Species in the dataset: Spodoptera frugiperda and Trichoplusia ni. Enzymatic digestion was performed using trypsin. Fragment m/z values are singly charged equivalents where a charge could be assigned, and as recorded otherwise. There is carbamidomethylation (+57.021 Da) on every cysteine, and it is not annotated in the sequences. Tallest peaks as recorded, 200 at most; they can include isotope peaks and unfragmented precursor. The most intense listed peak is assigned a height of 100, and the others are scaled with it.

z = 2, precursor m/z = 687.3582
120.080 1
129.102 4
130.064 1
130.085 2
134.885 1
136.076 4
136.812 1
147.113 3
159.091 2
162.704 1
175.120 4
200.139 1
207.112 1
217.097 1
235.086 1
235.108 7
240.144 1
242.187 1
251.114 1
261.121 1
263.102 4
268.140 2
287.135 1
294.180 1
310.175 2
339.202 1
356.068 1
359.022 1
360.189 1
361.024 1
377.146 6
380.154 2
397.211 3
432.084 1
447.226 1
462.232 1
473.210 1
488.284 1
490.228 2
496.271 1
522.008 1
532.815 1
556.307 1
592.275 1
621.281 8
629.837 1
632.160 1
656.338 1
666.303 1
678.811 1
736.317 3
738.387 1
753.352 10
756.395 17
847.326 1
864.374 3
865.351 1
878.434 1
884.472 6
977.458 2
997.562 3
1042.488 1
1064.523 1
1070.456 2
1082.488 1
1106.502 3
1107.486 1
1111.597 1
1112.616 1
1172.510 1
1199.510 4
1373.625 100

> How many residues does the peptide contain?
It has 11 residues.

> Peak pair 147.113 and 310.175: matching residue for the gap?
The difference is 163.062, which corresponds to tyrosine (Y), residue mass 163.063.

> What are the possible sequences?
DFNLKPYVSYK, very high

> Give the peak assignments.
756.395 is y6; 235.108 is a2; 377.146 is b3; 884.472 is y7; 263.102 is b2; 136.076 is immonium Y; 129.102 is y1-H2O; 397.211 is y3; 147.113 is y1; 997.562 is y8; 490.228 is b4; 310.175 is y2; 130.085 is y1-NH3; 360.189 is int. PYV; 738.387 is y6-H2O; 496.271 is y4; 447.226 is int. PYVS; 556.307 is y9++; 473.210 is b4-NH3; 629.837 is y10++; 120.080 is immonium F; 1064.523 is b9; 1111.597 is y9; 878.434 is b7; 488.284 is int. KPYV; 462.232 is a4

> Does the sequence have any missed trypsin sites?
The peptide contains none.

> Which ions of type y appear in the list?
y1, y2, y3, y4, y6, y7, y8, y9 and y10.